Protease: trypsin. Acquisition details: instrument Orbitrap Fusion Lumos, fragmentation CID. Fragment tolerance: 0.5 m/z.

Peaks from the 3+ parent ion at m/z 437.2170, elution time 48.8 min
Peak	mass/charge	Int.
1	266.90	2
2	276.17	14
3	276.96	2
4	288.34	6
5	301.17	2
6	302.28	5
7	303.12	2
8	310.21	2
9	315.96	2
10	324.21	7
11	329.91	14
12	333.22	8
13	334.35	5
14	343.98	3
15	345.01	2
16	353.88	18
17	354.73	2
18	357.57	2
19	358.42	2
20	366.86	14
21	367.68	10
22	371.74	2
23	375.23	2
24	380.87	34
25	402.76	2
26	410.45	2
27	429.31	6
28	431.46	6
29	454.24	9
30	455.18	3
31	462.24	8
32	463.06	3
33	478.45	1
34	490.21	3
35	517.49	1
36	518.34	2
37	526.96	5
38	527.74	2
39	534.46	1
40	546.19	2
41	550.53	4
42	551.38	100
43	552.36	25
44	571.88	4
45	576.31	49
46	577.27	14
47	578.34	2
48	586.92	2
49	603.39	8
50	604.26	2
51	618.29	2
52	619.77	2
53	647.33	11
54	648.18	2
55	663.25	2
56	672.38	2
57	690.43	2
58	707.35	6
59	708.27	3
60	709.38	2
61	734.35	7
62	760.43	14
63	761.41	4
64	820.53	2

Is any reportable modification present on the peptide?
No modifications to list.

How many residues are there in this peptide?
It contains 10 residues.

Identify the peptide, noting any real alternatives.
1. AFRDLMNEWK (99%)

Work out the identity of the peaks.
m/z 302.28: b5++
m/z 333.22: y2
m/z 462.24: y3
m/z 463.06: y3 13C
m/z 490.21: b4
m/z 576.31: y4
m/z 577.27: y4 13C
m/z 603.39: b5
m/z 604.26: b5 13C
m/z 619.77: y9++
m/z 707.35: y5
m/z 708.27: y5 13C
m/z 734.35: b6